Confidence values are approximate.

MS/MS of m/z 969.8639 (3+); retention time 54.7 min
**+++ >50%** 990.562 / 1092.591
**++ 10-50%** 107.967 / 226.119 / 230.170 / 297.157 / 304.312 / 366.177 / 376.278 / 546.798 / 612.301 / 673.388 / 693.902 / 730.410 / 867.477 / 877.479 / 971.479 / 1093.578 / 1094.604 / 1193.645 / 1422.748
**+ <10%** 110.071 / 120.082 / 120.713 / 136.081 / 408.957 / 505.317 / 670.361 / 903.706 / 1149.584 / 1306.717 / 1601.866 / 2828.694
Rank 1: (tmt)-SWGLGFLPQASIDLTPQTFNEK(tmt), 0.90
Modifications: a TMT 6/10/11-plex tag on the N-terminus and a TMT 6/10/11-plex tag on K22 | Molecular formula: C129[13C]8H209N29[15N]2O38 | Calculated mass: 2906.5584 Da | Error: +3.9 ppm | Neutral mass: 2906.570 Da
Peak labels:
376.278,y1
505.317,y2
867.477,y5
1092.591,y7
546.798,y7²⁺
1193.645,y8
1306.717,y9
673.388,b4
730.410,b5
877.479,b6
990.562,b7
1601.866,b13
226.119,PQ internal
297.157,PQA internal
612.301,PQASID internal
120.082,imm F
230.170,cleaved tag

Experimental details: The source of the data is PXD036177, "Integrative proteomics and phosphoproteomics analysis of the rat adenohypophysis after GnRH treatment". Sample origin: Rattus norvegicus. The sample: material: adenohypophysis; multiplexed conditions: negative control and GnRH (gonadorelin) treated. Digestion: trypsin. Peptides were fragmented with HCD and the spectra were recorded on Q Exactive HF.